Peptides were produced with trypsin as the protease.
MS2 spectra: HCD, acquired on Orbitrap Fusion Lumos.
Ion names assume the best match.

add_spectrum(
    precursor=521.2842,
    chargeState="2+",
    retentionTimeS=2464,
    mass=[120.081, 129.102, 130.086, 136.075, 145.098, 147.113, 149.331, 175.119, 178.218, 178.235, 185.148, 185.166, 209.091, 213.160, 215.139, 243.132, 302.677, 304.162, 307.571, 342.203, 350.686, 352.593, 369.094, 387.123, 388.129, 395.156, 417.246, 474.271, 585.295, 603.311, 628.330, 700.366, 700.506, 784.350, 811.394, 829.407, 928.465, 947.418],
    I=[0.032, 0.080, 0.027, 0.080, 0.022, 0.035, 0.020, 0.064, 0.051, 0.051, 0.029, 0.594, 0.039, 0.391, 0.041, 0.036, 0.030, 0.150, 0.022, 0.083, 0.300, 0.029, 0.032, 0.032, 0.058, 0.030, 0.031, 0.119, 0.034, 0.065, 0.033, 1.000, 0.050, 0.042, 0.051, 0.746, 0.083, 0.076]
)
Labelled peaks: [(175.119, "y1"), (185.166, "a2"), (213.160, "b2"), (215.139, "IE-CO internal"), (243.132, "IE internal"), (304.162, "y2"), (342.203, "b3"), (350.686, "y6++"), (417.246, "y3"), (474.271, "y4"), (585.295, "y5-H2O"), (603.311, "y5"), (700.366, "y6"), (811.394, "y7-H2O"), (829.407, "y7")]
Assignment: LVEPEGIER [high, 99%]
Modified residues: none
Molecular formula: C45H76N12O16
Monoisotopic mass: 1040.5502 Da
Precursor error: +3.5 ppm
Share of listed intensity explained: 79%
Bond coverage: 7 of 8
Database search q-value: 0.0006
Peptide ends: one end was not made by the enzyme
Order not fixed by the main ion series: L1-V2